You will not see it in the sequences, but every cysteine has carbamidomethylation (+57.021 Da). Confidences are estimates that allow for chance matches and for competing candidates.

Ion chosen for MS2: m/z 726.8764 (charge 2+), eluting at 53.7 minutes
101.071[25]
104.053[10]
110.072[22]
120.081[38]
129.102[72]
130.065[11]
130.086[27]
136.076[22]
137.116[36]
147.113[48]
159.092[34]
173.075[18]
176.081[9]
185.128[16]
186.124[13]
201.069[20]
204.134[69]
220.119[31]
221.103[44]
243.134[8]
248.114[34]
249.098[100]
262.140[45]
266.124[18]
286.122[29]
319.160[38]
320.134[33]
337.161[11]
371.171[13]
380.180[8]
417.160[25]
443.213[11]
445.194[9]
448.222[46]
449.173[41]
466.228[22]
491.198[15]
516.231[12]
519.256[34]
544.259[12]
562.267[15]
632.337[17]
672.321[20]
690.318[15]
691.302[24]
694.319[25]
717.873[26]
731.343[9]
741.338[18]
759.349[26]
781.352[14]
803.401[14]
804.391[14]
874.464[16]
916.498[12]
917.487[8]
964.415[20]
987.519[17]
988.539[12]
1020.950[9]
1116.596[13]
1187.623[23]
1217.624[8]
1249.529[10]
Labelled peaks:
147.113 y1 +K
262.140 y2 +D
448.222 y3 +W
519.256 y4 +A
632.337 y5 +L
874.464 y7 +EI
1116.596 y9 +EI
1187.623 y10 +A
266.124 b2 +QH
337.161 b3 +A
129.102 y1-H2O
130.086 y1-NH3
248.114 b2-H2O
249.098 b2-NH3
320.134 b3-NH3
449.173 b4-NH3
562.267 b5-NH3
690.318 b6-H2O
691.302 b6-NH3
803.401 b7-H2O
804.391 b7-NH3
987.519 b9-H2O
101.071 a1
717.873 precursor-H2O(2+)
185.128 internal LA
243.134 internal EI
443.213 internal AEIE
110.072 Imm-H
159.092 Imm-W
Best candidate: QHAEIEILAWDK
Chance of being right: 99%
Matched intensity: 54%; Bonds covered: 8 of 11; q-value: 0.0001; Protein match: Mediator of DNA damage checkpoint protein 1 (MDC1, Q14676); Location: 74-85; Neutral mass: 1451.738 Da

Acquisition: The biological material was derived from Homo sapiens. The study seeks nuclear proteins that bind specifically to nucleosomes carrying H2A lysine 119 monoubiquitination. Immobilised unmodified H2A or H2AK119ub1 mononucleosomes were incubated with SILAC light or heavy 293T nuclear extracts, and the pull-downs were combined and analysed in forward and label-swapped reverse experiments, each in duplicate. Sample details: strain: HEK293T; material: nuclear extract pull-down; extract: mononucleosome pull-down, in-gel digest; bait: H2AK119ub1 mononucleosome and unmodified H2A mononucleosome mixed. Cleavage enzyme: trypsin. Measured on Q Exactive (HCD).